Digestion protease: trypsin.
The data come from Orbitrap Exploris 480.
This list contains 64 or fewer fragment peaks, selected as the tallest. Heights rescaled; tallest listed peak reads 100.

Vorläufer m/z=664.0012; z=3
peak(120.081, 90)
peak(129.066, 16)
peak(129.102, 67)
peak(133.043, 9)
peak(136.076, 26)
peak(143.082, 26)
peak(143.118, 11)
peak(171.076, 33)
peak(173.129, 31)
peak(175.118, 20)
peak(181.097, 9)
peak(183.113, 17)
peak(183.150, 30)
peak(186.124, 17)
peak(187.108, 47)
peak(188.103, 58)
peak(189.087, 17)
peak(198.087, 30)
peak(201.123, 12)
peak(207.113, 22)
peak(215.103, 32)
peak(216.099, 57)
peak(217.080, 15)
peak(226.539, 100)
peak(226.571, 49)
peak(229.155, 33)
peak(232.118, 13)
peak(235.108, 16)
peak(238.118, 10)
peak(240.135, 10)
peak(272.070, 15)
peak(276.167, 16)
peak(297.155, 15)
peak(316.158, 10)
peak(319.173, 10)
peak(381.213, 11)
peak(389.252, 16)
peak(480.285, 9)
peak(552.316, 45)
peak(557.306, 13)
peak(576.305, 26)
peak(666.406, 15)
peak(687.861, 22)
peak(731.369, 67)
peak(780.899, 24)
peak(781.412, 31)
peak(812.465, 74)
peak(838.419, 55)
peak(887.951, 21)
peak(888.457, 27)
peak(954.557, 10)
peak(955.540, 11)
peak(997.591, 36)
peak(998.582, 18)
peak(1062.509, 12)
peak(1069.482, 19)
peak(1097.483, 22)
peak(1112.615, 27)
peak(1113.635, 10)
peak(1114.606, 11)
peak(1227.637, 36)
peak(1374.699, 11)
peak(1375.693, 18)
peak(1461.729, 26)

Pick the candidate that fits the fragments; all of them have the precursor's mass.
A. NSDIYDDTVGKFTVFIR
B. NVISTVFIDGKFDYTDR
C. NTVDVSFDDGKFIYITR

Selected: C, NTVDVSFDDGKFIYITR.

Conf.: 99%
What each peak is: 120.081 [imm(F)], 136.076 [imm(Y)], 173.129 [int. TV-CO], 175.118 [y1], 183.113 [int. TV-H2O], 186.124 [y3-H2O++], 187.108 [int. VS], 188.103 [a2], 198.087 [b2-H2O], 201.123 [int. TV], 207.113 [int. SF-CO], 215.103 [int. VD], 216.099 [b2], 235.108 [int. SF], 276.167 [y2], 297.155 [b3-H2O], 389.252 [y3], 552.316 [y4], 687.861 [y11++], 731.369 [y12++], 780.899 [y13++], 812.465 [y6], 838.419 [y14++], 887.951 [y15++], 888.457 [y15++ isotope], 997.591 [y8], 1112.615 [y9], 1227.637 [y10], 1374.699 [y11], 1461.729 [y12]